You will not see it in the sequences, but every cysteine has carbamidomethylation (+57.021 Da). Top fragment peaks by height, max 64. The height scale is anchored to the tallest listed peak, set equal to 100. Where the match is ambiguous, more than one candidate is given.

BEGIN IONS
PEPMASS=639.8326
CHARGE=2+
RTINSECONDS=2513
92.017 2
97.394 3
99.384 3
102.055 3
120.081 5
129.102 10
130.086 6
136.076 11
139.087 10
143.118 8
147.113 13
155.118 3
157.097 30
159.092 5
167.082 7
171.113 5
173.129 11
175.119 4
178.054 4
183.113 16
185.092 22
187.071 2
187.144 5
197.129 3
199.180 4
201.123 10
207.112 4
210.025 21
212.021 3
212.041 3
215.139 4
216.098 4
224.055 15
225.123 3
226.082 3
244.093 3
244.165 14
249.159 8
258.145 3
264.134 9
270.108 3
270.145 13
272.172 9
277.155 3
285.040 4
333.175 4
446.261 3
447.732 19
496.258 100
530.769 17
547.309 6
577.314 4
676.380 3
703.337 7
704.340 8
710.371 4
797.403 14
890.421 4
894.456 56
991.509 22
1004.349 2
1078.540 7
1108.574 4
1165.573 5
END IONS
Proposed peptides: {"LSSPPSYTIGEK": "99%"}
Formula: C57H91N13O20 | Theoretical neutral mass: 1277.6503 Da | Error: +0.2 ppm | Bonds covered: 10 of 11 | Protein match: Transketolase (PLOB_00019226, A0ABN8RHD4) | Position in protein: 309-320 | Residues the ladder does not order: G10-E11
Identified fragments: 147.113 is y1; 333.175 is y3; 446.261 is y4; 547.309 is y5; 710.371 is y6; 797.403 is y7; 894.456 is y8; 447.732 is y8++; 991.509 is y9; 496.258 is y9++; 1078.540 is y10; 1165.573 is y11; 201.123 is b2; 129.102 is y1-H2O; 130.086 is y1-NH3; 258.145 is y2-H2O; 530.769 is y10-H2O++; 183.113 is b2-H2O; 270.145 is b3-H2O; 173.129 is a2; 143.118 is internal IG-CO; 157.097 is internal SP-CO; 167.082 is internal SP-H2O; 171.113 is internal IG; 185.092 is internal SP; 187.071 is internal GE; 187.144 is internal TI-CO; 197.129 is internal TI-H2O; 215.139 is internal TI; 102.055 is Imm-E; 136.076 is Imm-Y

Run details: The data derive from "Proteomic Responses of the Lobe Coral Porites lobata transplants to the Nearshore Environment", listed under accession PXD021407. The specimen is from Porites lobata. Coral host S9 fraction in 6 M urea, centrifuged to remove zooxanthellae; reduced, alkylated, trypsin-digested; nanoLC C18 (5-35% acetonitrile, 90 min) on Q Exactive, top-20 DDA, triplicate injections, QC every 5th injection. The sample: material: coral fragment; extract: host S9 post-mitochondrial protein fraction, tryptic digest. The peptides result from digestion with trypsin. Which instrument and fragmentation? Q Exactive and HCD.